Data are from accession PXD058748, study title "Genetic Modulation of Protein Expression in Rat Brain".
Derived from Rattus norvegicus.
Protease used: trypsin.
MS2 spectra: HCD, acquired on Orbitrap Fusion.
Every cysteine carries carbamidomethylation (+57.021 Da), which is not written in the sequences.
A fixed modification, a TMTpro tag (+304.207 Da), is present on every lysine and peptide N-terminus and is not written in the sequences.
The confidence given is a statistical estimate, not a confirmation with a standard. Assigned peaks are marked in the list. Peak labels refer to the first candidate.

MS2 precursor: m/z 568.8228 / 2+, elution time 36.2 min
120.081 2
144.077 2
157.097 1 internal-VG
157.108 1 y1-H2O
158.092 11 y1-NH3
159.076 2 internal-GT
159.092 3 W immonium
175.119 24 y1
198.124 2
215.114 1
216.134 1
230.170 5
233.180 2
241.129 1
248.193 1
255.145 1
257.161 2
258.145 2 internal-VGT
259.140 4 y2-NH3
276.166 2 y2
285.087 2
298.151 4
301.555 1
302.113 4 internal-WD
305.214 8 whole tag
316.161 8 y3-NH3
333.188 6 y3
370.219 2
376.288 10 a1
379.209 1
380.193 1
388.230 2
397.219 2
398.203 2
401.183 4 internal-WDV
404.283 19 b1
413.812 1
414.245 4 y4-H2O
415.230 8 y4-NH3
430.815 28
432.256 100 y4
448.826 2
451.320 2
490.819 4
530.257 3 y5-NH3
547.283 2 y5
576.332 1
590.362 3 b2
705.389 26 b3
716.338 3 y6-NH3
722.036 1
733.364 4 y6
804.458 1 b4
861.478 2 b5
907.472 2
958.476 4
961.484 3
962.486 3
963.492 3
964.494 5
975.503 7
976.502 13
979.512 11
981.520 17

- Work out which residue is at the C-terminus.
  Arginine, symbol R.

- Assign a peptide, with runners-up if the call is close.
  VWDVGTR (99%)

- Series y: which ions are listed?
  y1, y2, y3, y4, y5 and y6.

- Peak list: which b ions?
  b1, b2, b3, b4 and b5.

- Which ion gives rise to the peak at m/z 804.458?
  You are looking at b4 at m/z 804.458, which corresponds to the first 4 residues (VWDV), charge 1+.